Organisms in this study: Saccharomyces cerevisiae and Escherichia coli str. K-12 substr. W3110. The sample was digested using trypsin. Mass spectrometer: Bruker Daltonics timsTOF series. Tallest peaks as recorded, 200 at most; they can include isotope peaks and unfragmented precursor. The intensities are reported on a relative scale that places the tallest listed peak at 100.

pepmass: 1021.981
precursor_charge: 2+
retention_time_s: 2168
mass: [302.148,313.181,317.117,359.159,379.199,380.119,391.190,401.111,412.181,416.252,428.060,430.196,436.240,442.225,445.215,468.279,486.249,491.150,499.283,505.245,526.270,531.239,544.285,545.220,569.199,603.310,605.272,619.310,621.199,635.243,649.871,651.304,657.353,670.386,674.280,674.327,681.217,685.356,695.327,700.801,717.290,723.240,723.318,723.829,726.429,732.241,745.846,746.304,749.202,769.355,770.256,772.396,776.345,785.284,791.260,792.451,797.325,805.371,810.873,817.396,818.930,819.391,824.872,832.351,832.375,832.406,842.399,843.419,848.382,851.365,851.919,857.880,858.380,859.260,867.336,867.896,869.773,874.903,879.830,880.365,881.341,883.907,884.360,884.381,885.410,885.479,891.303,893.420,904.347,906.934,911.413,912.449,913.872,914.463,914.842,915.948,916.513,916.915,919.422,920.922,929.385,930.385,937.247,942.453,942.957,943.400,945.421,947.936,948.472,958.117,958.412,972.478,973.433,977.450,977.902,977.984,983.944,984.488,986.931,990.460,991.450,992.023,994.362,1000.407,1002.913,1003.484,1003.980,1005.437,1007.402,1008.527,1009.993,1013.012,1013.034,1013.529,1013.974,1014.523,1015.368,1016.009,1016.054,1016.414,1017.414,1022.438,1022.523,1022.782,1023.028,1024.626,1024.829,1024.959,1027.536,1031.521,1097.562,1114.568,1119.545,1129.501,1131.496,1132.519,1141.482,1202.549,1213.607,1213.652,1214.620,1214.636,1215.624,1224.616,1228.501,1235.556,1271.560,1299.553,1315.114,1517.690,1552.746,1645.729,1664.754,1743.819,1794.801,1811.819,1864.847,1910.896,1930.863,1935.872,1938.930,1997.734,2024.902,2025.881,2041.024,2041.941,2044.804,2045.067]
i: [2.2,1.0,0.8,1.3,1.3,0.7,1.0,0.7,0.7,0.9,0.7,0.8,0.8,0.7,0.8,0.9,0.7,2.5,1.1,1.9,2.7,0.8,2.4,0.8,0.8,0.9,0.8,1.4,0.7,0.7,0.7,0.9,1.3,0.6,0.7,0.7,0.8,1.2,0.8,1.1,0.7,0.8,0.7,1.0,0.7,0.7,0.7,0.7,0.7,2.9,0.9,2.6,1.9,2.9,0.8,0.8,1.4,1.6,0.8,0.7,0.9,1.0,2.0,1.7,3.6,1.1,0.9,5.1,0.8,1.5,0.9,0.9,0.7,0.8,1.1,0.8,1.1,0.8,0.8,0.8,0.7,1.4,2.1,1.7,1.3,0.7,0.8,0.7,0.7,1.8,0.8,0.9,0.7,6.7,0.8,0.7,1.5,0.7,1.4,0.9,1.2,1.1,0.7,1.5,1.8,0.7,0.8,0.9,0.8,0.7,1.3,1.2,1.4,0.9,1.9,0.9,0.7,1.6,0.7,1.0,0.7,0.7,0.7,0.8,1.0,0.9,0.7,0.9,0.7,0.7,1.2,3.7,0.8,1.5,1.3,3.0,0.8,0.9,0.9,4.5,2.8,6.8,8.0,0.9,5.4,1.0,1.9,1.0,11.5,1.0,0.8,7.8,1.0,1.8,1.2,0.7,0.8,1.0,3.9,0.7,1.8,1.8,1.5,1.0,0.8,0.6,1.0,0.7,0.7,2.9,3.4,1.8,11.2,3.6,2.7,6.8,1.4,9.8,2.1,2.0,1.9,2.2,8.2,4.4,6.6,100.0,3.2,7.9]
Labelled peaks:
- 379.199: y(3) +FVN
- 526.270: y(4) +F
- 769.355: y(6) +DQ
- 929.385: y(7) +C[Carbamidomethyl]
- 1016.414: y(8) +S
- 1129.501: y(9) +L
- 1271.560: y(11) +AA
- 359.159: b(4)
- 430.196: b(5) +A
- 657.353: b(7) +VK
- 772.396: b(8) +D
- 843.419: b(9) +A
- 914.463: b(10) +A
- 1027.536: b(11) +L
- 1114.568: b(12) +S
- 695.327: b(14)^2+ +C[Carbamidomethyl]D
- 1517.690: b(15) +Q
- 1664.754: b(16) +F
- 1811.819: b(17) +F
- 1910.896: b(18) +V
- 977.450: y(18)-H2O^2+
- 412.181: b(5)-H2O
- 1097.562: b(12)-NH3
- 1794.801: b(17)-NH3
- 930.385: y(7) isotope
- 1017.414: y(8) isotope
Top hit: AASEAVKDAALSC[Carbamidomethyl]DQFFVN [0.99]
Modifications: carbamidomethylation on C13; Formula: C88H135N23O31S; Theoretical neutral mass: 2041.9415 Da; Source protein: Small ribosomal subunit protein uS2 (rpsB, P0A7V2); Protein's organism: Escherichia coli; Observed mass: 2041.947 Da; Cleavage: one end was not made by the enzyme